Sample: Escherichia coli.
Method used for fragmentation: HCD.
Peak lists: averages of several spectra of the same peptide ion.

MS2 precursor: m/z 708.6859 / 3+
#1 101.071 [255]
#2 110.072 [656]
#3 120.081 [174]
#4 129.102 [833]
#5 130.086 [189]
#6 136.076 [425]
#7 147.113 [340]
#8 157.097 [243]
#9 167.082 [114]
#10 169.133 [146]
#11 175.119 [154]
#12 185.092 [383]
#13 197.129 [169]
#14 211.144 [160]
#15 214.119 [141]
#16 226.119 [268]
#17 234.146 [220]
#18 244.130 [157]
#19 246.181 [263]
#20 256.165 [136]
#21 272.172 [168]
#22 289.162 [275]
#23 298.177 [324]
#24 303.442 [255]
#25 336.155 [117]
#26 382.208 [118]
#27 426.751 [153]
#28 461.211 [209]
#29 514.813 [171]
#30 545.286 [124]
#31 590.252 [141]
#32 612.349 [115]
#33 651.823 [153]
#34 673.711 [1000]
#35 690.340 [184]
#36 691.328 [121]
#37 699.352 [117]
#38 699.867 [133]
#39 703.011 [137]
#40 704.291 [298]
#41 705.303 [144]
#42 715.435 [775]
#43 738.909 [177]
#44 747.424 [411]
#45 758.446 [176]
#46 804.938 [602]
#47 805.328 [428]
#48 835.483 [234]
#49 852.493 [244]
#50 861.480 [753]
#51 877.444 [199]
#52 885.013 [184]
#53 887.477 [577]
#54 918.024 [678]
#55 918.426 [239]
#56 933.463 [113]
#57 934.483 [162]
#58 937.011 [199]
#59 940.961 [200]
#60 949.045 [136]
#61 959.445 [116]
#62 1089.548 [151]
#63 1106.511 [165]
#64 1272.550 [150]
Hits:
1. DKNC[Carbamidomethyl]SYDYLLHPAISISK [very likely]
Elemental formula: C94H146N24O30S | Theoretical neutral mass: 2123.0357 Da | Bonds covered: 5 of 17 | Organism: Escherichia coli | Order taken from the database: D1-K2, N3-L10, P12-I16
Fragment annotation: 110.072 (imm H), 129.102 (y1-H2O), 130.086 (y1-NH3), 136.076 (imm Y), 147.113 (y1), 226.119 (b2-H2O), 234.146 (y2), 244.130 (b2), 426.751 (y8²⁺), 703.011 (prec-NH3³⁺), 705.303 (b11²⁺), 715.435 (y7), 852.493 (y8), 940.961 (y16²⁺), 1272.550 (b10)